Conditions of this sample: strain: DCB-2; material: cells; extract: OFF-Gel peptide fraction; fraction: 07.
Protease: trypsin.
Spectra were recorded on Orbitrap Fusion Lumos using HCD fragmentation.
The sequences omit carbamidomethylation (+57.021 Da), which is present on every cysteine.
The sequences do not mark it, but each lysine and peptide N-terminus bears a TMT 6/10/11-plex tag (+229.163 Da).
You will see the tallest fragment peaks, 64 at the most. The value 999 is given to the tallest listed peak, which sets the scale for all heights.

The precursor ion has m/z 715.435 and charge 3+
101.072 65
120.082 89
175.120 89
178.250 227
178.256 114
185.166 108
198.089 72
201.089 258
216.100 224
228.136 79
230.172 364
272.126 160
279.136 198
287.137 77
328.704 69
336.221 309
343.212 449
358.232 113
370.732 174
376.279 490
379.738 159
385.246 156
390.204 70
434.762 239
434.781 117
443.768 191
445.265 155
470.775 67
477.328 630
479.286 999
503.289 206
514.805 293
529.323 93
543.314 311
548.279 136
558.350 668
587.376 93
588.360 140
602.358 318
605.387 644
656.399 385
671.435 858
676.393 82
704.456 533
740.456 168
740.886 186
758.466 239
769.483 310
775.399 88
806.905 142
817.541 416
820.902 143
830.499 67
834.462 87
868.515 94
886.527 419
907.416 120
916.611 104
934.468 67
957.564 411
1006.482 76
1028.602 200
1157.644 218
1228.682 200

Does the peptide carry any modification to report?
None.

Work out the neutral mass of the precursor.
2143.283 Da, which is the difference m/z − 1.00728 multiplied by 3.

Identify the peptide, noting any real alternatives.
1. QSLLSQAAEAVLVQTK [0.99]

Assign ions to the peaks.
101.072 -> immonium Q, 198.089 -> internal-SQ-H2O, 201.089 -> internal-AE, 216.100 -> internal-SQ, 228.136 -> internal-VQ, 230.172 -> tag ion, 272.126 -> internal-AAE, 287.137 -> internal-SQA, 358.232 -> b1+, 376.279 -> y1+, 445.265 -> b2+, 477.328 -> y2+, 558.350 -> b3+, 587.376 -> y3-H2O+, 588.360 -> y3-NH3+, 605.387 -> y3+, 671.435 -> b4+, 704.456 -> y4+, 740.456 -> b5-H2O+, 758.466 -> b5+, 817.541 -> y5+, 868.515 -> b6-H2O+, 886.527 -> b6+, 916.611 -> y6+, 957.564 -> b7+, 1028.602 -> b8+, 1157.644 -> b9+, 1228.682 -> b10+

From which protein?
Flagellin (Dhaf_4167, B8FTT3), residues 958 to 973.

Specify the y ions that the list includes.
y1, y2, y3, y4, y5 and y6.